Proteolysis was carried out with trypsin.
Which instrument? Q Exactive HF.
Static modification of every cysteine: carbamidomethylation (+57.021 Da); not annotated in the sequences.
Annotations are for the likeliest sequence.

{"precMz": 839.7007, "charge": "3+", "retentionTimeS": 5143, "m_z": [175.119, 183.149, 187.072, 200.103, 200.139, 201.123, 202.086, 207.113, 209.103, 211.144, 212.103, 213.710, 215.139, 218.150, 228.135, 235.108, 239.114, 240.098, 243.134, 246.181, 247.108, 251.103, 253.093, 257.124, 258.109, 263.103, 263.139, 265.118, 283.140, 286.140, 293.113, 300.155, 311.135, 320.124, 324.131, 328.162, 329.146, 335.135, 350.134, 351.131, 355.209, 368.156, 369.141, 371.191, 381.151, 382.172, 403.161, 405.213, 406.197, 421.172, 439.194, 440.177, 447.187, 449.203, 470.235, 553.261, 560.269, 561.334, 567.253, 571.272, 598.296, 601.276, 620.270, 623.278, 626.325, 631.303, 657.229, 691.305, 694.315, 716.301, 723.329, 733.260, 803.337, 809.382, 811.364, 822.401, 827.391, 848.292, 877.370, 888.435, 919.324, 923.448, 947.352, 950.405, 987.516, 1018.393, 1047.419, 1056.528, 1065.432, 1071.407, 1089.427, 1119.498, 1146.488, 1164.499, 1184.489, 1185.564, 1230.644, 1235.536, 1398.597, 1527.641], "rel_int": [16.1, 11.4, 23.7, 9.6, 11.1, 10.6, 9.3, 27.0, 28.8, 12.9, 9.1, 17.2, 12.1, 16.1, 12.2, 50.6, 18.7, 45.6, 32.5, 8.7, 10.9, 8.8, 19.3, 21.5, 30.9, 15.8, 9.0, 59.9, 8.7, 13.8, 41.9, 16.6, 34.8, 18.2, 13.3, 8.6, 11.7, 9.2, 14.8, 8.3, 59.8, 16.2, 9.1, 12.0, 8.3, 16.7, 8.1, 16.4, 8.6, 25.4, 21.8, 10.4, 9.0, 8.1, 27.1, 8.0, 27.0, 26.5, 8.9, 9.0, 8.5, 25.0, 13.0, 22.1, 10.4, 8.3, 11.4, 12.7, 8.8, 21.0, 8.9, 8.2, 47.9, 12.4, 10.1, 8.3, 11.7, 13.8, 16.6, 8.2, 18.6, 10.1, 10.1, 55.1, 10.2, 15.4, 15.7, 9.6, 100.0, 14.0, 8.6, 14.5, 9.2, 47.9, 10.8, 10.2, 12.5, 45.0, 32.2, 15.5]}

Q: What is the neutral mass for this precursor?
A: 2516.080 Da [(m/z − 1.00728) × 3].

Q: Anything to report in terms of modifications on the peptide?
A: No, there is none to report.

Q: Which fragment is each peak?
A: y2 (218.150), y3 (355.209), y4 (470.235), y5 (601.276), y6 (716.301), y7 (803.337), y8 (950.405), y9 (1065.432), y10 (1164.499), y11 (1235.536), y12 (1398.597), y13 (1527.641), b2 (293.113), b3 (421.172), b5 (620.270), b6 (691.305), b8 (877.370), b10 (1119.498), y2-H2O (200.139), y2-NH3 (201.123), y9-H2O (1047.419), y10-H2O (1146.488), b3-H2O (403.161), a2 (265.118), int. AAG (200.103), int. AGE-H2O (240.098), int. AGE (258.109), int. AVD (286.140), int. GEL (300.155), int. DHA (324.131), int. QQA (328.162), int. AAGE (329.146), int. DFS (350.134), int. AGEL (371.191), int. LEY (406.197), int. YAVD (449.203)

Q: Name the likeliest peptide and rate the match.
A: YEQQAAGELEYAVDFSDMDHAK (almost certain)

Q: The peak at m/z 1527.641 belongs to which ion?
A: The peak at m/z 1527.641 belongs to y13, i.e. the last 13 residues (EYAVDFSDMDHAK), charge 1+.